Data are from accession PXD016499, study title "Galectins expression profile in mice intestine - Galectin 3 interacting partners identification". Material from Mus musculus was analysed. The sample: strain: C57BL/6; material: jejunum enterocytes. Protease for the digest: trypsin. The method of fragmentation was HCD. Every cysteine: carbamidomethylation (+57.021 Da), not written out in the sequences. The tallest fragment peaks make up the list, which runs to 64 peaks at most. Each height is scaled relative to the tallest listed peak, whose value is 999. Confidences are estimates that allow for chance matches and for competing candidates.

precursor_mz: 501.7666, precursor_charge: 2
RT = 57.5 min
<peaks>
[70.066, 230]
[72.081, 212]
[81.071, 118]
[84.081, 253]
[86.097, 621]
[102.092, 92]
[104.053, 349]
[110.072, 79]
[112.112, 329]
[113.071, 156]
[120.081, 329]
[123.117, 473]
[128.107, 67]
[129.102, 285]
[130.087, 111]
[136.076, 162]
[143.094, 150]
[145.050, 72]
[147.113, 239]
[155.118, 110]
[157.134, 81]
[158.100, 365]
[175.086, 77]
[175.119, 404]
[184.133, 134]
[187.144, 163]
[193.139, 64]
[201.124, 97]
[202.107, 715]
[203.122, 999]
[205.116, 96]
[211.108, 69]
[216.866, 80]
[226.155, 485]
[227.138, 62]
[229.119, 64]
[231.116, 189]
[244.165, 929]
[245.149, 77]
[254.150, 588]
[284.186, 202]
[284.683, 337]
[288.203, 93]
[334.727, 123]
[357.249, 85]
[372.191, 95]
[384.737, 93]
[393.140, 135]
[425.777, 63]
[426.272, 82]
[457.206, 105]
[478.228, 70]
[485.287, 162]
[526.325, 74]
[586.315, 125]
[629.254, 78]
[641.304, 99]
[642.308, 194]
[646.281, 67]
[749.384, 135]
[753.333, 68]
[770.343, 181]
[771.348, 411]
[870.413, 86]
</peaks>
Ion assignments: 70.066: P immonium | 84.081: K-NH3 immonium | 86.097: L/I immonium | 112.112: a1+ | 129.102: y1-H2O+ | 130.087: y1-NH3+ | 136.076: Y immonium | 147.113: y1+ | 226.155: a2+ | 227.138: y2-NH3+ | 244.165: y2+ | 254.150: b2+ | 357.249: y3+ | 393.140: internal-YGGD | 457.206: b4-NH3+ | 586.315: y6+ | 629.254: b6-NH3+ | 646.281: b6+ | 749.384: y7+
Proposed sequence: [Delta:H(2)C(2)]-INYGGDIPK
Est. probability: 0.85
Alternatives: another sequence or form (0.15)
Modifications: an acetaldehyde adduct on the N-terminus
Calculated monoisotopic mass: 1001.5182 Da
Protein's organism: Mus musculus
Order not fixed by the main ion series: I1-N2, G4-D6